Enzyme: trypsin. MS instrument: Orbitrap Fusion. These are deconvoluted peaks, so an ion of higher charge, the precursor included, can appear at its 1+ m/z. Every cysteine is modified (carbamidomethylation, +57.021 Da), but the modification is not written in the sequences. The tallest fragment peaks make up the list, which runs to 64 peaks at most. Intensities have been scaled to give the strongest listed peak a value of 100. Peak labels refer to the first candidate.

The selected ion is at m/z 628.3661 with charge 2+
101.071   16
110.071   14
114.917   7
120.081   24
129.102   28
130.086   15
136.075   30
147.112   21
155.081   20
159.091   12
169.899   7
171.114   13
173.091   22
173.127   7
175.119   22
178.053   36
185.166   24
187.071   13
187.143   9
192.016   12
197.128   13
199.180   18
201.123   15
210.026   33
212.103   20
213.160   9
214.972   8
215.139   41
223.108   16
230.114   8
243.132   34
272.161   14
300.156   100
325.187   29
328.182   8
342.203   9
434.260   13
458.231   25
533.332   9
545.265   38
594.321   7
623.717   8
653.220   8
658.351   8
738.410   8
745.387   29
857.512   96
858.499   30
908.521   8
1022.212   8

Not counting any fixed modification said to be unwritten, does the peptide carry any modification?
No, there is none to report.

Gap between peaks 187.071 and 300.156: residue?
The gap equals 113.085 and corresponds to leucine or isoleucine (L/I), which has a residue mass of 113.084.

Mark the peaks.
* 147.11 = y1 +K
* 434.26 = y4 +STV
* 533.33 = y5 +V
* 857.51 = y8 +PNL
* 187.07 = b2 +AD
* 300.16 = b3 +L
* 129.10 = y1-H2O
* 130.09 = y1-NH3
* 272.16 = a3
* 325.19 = int(PNL)

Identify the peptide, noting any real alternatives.
ADLVPNLVSTVK
Confidence: very high, 99%

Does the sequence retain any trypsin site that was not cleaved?
The peptide contains none.

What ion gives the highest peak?
The peak at m/z 300.156 comes from b3, that is, the first 3 residues (ADL), charge 1+.

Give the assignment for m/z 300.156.
Assignment for m/z 300.156: b3, i.e. the first 3 residues (ADL), charge 1+.